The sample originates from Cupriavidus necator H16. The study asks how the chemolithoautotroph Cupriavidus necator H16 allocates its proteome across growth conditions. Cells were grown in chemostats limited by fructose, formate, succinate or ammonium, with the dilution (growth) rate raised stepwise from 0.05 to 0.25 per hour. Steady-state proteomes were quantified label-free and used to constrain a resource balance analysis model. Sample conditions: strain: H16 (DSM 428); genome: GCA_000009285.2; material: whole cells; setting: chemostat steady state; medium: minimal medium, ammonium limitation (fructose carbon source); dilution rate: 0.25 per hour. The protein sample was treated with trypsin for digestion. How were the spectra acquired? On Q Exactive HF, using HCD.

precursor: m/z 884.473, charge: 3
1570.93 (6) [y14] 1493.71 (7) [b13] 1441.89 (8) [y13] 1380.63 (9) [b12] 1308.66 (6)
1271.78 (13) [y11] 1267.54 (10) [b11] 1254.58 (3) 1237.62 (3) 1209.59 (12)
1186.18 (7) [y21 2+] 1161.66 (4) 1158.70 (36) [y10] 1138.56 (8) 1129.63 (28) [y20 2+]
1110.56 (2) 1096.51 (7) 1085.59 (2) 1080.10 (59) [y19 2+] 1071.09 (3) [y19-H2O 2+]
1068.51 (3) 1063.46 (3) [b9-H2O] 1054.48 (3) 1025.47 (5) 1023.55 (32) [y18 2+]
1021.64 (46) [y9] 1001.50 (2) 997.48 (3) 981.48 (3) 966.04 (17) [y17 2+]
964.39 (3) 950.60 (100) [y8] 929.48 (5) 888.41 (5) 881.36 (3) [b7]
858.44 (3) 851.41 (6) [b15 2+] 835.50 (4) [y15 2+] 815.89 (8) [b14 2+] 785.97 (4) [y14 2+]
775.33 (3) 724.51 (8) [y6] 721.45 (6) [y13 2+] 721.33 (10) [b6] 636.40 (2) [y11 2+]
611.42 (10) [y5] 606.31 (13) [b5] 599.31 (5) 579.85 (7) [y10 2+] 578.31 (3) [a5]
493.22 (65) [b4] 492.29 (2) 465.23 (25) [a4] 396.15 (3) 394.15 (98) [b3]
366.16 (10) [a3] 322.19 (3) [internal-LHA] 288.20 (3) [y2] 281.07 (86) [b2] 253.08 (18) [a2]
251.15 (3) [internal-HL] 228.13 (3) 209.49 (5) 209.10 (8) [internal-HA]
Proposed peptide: C(pyrocam)HLVLDC(cam)TVEGLLHAPELPLILR
Confidence in the match: leaning, 75%
Lower-ranked matches: other (doubtful, 25%)